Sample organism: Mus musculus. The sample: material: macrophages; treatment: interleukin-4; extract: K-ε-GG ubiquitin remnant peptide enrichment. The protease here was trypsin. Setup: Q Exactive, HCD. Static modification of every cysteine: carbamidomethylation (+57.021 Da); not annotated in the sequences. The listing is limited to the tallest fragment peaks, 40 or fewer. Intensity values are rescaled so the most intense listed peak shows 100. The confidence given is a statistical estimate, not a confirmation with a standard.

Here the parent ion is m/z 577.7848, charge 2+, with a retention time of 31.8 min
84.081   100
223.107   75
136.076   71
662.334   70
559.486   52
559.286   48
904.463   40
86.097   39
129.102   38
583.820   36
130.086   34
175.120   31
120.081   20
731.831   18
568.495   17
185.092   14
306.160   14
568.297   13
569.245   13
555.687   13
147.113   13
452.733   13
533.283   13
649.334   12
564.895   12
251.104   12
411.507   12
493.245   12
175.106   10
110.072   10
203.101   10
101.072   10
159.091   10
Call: SYK[GG]ENIMR
Confidence: 99%
Alternative assignments: nothing close
Chemical formula: C48H79N15O16S
Precursor error: +0.0 ppm
Explained intensity: 43%
Bond coverage: 5 of 7
Fragment matches: y1+ = 175.120, y2+ = 306.160, y4+ = 533.283, y5+ = 662.334, y6+ = 904.463, y6++ = 452.733, b2+ = 251.104, b3+ = 493.245, a2+ = 223.107, imm. L/I = 86.097, imm. Y = 136.076